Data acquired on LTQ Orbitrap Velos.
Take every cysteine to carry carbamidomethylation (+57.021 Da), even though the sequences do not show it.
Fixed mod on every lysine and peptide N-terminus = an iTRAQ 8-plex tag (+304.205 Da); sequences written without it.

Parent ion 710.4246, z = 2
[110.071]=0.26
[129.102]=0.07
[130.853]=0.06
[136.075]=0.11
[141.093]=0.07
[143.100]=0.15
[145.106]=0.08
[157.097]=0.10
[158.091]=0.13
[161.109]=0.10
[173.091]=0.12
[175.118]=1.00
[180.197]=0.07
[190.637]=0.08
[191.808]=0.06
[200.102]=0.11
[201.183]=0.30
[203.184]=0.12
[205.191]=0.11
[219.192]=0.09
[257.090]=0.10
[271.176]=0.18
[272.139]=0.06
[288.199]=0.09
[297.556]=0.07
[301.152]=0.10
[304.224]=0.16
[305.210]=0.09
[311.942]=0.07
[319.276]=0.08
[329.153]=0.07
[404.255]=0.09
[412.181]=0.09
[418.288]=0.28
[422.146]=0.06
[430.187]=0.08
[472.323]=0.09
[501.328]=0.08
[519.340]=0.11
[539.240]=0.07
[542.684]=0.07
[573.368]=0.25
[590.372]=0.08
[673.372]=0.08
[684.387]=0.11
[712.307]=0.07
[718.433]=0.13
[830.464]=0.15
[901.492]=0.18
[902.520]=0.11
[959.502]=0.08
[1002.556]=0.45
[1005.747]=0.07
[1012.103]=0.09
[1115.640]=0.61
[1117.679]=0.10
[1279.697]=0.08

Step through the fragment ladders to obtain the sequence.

Precursor m/z 710.4246, charge 2+, neutral mass 1418.835 Da.

Here is the y series, read from the C-terminus and starting from water plus a proton (19.018):
y1 175.118: +156.100 = R
y2 288.199: +113.081 = L/I
y4 472.323: +184.124 = perhaps A + L/I (order unknown)
y5 573.368: +101.045 = T
y7 830.464: +257.096 = perhaps C(+57.02) + P, or E + Q (order unknown)
y8 901.492: +71.028 = A
y9 1002.556: +101.064 = T
Step from the last y ion to MH+: 417.29 = L/I with the terminal +304.21

b series, N-terminal residue first, counted from a proton (1.007):
b1 418.288: +417.281 = L/I with the terminal +304.21
b2 519.340: +101.052 = T
b3 590.372: +71.032 = A
b4 718.433: +128.061 = Q

Given the precursor mass, the b ion at 718.433 and the y ion at 573.368 break bonds that are 129.05 apart: E

Combined: LTAQET<184.124>LR. These steps give only the mass of each gap. Mass does not tell L from I, so L stands for either.

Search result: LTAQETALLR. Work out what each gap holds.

- AL: calculated 184.121, observed 184.124
Its calculated mass is 1418.840 Da, and the precursor gives 1418.835.

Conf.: 0.99
Fragment matches: 175.118 = y1; 288.199 = y2; 472.323 = y4; 573.368 = y5; 830.464 = y7; 901.492 = y8; 1002.556 = y9; 418.288 = b1; 519.340 = b2; 590.372 = b3; 718.433 = b4; 158.091 = y1-NH3; 271.176 = y2-NH3; 684.387 = y6-H2O; 501.328 = b2-H2O; 1115.640 = b8-NH3; 173.091 = internal TA; 200.102 = internal AQ; 301.152 = internal TAQ; 430.187 = internal TAQE; 305.210 = intact tag